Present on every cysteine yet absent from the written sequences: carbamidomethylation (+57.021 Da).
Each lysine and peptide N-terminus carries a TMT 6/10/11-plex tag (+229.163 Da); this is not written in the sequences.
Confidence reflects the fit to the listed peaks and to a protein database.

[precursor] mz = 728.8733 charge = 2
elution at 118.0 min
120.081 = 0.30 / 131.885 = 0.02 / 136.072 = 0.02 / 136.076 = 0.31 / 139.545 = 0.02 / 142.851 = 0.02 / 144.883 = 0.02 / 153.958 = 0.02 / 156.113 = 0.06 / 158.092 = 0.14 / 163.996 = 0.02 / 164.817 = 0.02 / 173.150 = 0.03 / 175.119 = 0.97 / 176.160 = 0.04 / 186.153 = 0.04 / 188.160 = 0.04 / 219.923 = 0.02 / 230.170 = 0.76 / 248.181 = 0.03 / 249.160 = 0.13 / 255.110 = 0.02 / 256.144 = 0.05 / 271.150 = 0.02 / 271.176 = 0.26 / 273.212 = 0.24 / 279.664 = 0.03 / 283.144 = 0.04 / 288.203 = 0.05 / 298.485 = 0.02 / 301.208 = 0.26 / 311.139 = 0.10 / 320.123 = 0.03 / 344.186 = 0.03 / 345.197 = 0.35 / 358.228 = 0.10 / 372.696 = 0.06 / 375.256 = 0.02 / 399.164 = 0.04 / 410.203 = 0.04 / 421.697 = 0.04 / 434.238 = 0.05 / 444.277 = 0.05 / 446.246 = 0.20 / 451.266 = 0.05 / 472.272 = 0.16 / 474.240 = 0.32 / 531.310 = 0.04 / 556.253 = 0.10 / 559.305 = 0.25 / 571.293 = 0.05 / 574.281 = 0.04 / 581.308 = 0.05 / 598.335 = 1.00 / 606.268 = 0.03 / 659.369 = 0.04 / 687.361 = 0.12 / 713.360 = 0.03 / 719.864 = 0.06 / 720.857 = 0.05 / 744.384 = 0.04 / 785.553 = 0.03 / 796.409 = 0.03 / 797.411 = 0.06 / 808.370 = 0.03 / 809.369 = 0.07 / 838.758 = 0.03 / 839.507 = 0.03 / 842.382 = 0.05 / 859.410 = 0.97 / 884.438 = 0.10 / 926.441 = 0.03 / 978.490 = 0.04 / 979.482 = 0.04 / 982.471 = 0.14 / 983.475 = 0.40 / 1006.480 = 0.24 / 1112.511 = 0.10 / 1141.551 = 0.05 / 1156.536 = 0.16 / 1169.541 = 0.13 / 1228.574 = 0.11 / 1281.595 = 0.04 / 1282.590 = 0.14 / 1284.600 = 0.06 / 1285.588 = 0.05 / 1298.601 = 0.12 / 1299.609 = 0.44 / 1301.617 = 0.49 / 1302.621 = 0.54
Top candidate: AGNSQGDFYIR
Match probability: 99%
Elemental formula: C61[13C]4H98N17[15N]O20
Cleavages seen: 10 of 10
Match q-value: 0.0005
Source protein: EGF-containing fibulin-like extracellular matrix protein 2 (EFEMP2, O95967)
Position in protein: 380-390
Peak identities: y4 598.335, y1 175.119, b7 859.410, cleaved tag 230.170, imm. Y 136.076, imm. F 120.081, y2-NH3 271.176, b1 301.208, b4 559.305, a1 273.212, b8 1006.480, y10 1156.536, b3 472.272, y1-NH3 158.092, b9 1169.541, b5 687.361, internal-FY 311.139, b2 358.228, parent-H2O++ 719.864, y3 451.266, y2 288.203, b7-NH3 842.382, y4-NH3 581.308, a9 1141.551, y3-NH3 434.238, a3 444.277, b6 744.384, internal-FY-CO 283.144, a4 531.310, a8 978.490, a5 659.369, y5 713.360, internal-GDF 320.123

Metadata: Source organism: Homo sapiens. Cryo-pulverized tissue lysed in 8 M urea, reduced, alkylated, LysC/trypsin digested, TMT 10-plex labelled, high-pH reversed-phase fractionated (24 fractions), nanoLC C18 50 cm, 180 min gradient, Q Exactive DDA HCD. Conditions of this sample: material: lung tissue; clinical group: never-smoker lung adenocarcinoma without EGFR or ALK alteration; extract: tryptic peptides, high-pH reversed-phase fraction, global proteome; fraction: 7. The digestion used trypsin. For these measurements the instrument was Q Exactive and fragmentation was done by HCD.